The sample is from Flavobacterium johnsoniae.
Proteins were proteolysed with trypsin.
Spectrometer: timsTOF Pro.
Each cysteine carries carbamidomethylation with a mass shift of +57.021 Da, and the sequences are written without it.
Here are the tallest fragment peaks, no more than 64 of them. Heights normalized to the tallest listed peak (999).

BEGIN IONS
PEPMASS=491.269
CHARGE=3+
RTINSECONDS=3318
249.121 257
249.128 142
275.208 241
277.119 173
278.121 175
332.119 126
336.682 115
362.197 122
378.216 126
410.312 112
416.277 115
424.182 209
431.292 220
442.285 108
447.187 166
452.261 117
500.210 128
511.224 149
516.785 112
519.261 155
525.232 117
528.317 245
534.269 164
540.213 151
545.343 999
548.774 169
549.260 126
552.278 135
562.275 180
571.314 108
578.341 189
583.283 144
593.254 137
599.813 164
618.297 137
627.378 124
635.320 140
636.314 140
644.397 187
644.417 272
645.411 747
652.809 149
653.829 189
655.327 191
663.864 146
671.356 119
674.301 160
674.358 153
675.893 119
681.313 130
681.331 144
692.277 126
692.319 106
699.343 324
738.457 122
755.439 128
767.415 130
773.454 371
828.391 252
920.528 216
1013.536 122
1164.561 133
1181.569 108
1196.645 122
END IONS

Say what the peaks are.
275.208 is y2, 431.292 is y4, 545.343 is y5, 644.417 is y6, 773.454 is y7, 920.528 is y8, 1196.645 is y10, 552.278 is b4, 699.343 is b5, 828.391 is b6, 528.317 is y5-17, 627.378 is y6-17, 755.439 is y7-18, 534.269 is b4-18, 681.331 is b5-18, 671.356 is a5

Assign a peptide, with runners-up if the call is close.
FKFEFEVNGVKK
Estimated confidence: 99%

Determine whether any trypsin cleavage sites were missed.
Yes; the enzyme missed 2, after K2 and K11.

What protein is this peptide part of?
DNA topoisomerase IV (SAMN05444388_105227, A0A1M5P4B5), residues 42 to 53 (other genes whose proteins hold it: 1).